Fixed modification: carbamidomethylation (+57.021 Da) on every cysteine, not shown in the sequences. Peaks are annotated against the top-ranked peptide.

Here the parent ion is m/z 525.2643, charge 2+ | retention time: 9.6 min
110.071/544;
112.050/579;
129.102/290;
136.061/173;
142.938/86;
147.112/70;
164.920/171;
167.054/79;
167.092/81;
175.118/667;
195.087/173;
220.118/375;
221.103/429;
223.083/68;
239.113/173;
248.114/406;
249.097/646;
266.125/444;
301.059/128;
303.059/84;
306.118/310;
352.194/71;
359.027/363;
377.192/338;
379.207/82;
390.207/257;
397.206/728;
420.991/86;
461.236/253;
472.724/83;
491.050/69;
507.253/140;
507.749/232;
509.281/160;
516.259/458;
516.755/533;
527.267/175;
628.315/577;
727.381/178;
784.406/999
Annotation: imm. H (110.071), int. HG-CO (167.092), y1 (175.118), int. HG (195.087), int. TH-H2O (221.103), int. TH (239.113), b2-H2O (248.114), b2-NH3 (249.097), b2 (266.125), b3-NH3 (306.118), y4 (390.207), y9^2 (461.236), p-H2O^2 (516.259), p-NH3^2 (516.755), y5 (527.267), y6 (628.315), y7 (727.381), y8 (784.406)
Proposed peptide: QHGVTHSGAR
Confidence: confident
Mods: none
Theoretical neutral mass: 1048.5162 Da
Precursor mass error: -2.1 ppm
Share of listed intensity explained: 62%
Source protein: Zinc finger protein 579 (ZNF579, Q8NAF0)
Species: Homo sapiens
Measured neutral mass: 1048.514 Da
Order not shown by the fragments: S7-A9

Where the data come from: Organism(s): Homo sapiens. Conditions of this sample: run type: fraction series; strain: MHCC97H; material: cells; health: hepatocellular carcinoma; method: Q Exactive, data-dependent LC-MS/MS. MS2 fragmentation method: HCD.